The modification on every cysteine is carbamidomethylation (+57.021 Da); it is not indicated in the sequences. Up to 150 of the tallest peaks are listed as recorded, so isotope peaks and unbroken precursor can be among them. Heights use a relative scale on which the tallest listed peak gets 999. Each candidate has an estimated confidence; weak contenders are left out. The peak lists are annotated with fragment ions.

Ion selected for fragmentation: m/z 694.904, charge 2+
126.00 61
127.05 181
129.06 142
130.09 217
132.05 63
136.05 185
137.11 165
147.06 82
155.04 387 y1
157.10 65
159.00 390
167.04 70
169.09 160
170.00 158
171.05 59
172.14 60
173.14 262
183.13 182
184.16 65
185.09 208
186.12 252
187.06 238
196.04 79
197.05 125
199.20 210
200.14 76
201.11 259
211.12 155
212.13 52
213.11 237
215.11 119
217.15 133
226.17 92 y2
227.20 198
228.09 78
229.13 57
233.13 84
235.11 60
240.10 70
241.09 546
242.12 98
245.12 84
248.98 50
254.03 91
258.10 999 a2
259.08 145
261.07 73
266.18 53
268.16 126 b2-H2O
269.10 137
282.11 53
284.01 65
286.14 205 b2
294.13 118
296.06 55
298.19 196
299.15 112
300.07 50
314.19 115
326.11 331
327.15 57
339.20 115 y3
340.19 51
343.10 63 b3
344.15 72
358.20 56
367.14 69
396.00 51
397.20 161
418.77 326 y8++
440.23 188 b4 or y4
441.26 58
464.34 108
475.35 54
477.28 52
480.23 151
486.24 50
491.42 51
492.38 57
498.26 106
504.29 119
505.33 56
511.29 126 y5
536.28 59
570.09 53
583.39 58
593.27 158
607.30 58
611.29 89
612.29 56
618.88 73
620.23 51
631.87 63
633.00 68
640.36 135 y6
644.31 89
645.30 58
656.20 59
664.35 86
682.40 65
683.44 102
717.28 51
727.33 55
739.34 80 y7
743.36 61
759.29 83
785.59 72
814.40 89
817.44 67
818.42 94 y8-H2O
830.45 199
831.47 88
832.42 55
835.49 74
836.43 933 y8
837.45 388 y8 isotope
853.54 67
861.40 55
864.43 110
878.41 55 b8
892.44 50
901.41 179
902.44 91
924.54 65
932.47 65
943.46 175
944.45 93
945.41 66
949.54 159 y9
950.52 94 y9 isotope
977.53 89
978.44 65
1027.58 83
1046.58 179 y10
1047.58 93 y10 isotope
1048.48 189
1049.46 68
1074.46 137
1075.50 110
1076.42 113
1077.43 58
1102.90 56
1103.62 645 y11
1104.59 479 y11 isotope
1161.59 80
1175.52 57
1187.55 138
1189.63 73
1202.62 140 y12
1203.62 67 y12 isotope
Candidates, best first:
* WVGPLPVEATLAK[Label:13C(6)15N(2)] 99%
Chemical formula: C60[13C]6H105N13[15N]2O17
Monoisotopic mass: 1387.7955 Da
Intensity explained: 31%
Backbone bonds with an ion: 11 of 12
Protein match: Peptidylprolyl isomerase domain and WD repeat-containing protein 1 (PPWD1, Q96BP3)
Species: Homo sapiens
Precursor neutral mass: 1387.793 Da
Residues whose order the peaks leave open: A9-T10

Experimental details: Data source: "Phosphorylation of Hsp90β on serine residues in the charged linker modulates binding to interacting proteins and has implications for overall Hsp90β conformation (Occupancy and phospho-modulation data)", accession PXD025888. Taxon: Homo sapiens. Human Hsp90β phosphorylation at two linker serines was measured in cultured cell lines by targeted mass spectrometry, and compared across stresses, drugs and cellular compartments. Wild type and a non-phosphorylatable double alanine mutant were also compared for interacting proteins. Recorded on Orbitrap Fusion. Low-resolution MS/MS; allow 0.5 m/z on fragment masses.